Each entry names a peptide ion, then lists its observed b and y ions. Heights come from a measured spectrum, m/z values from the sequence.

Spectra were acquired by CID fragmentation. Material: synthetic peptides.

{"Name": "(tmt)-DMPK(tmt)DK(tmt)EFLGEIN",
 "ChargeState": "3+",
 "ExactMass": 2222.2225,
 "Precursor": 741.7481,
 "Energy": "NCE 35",
 "peaks": [[345.197, 357, "b(1)"], [465.778, 71, "b(4)++"], [476.238, 107, "b(2)"], [523.291, 999, "b(5)++"], [647.348, 36, "y(9)++"], [692.361, 71, "y(6)"], [701.920, 143, "b(6)++"], [766.442, 214, "b(7)++"], [825.977, 71, "y(10)++"], [839.976, 107, "b(8)++"], [874.503, 178, "y(11)++"], [896.518, 107, "b(9)++"], [925.028, 71, "b(10)++"], [930.548, 107, "b(4)"], [940.024, 392, "y(12)++"], [989.550, 535, "b(11)++"], [1045.575, 107, "b(5)"], [1178.662, 214, "y(8)"]]}

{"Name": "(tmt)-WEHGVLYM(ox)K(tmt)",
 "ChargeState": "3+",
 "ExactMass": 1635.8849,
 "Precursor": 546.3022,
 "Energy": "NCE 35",
 "peaks": [[262.159, 20, "y(2)++"], [341.679, 120, "b(3)++"], [343.691, 170, "y(3)++"], [370.190, 789, "b(4)++"], [376.276, 320, "y(1)"], [400.233, 160, "y(4)++"], [416.250, 10, "b(1)"], [419.724, 999, "b(5)++"], [449.767, 10, "y(5)++"], [476.266, 889, "b(6)++"], [478.278, 50, "y(6)++"], [523.311, 460, "y(2)"], [557.798, 200, "b(7)++"], [631.315, 230, "b(8)++"], [682.351, 160, "b(3)"], [686.374, 609, "y(3)"], [739.372, 90, "b(4)"], [799.459, 320, "y(4)"], [838.441, 190, "b(5)"], [951.525, 80, "b(6)"], [955.548, 20, "y(6)"]]}

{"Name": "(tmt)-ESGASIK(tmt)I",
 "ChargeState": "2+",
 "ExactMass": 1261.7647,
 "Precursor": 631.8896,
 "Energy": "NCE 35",
 "peaks": [[359.213, 360, "b(1)"], [446.245, 170, "b(2)"], [489.360, 400, "y(2)"], [503.266, 130, "b(3)"], [566.342, 999, "b(7)++"], [574.303, 220, "b(4)"], [602.444, 150, "y(3)"], [661.335, 230, "b(5)"], [689.476, 240, "y(4)"], [760.513, 90, "y(5)"], [774.419, 240, "b(6)"], [817.534, 250, "y(6)"], [904.567, 609, "y(7)"]]}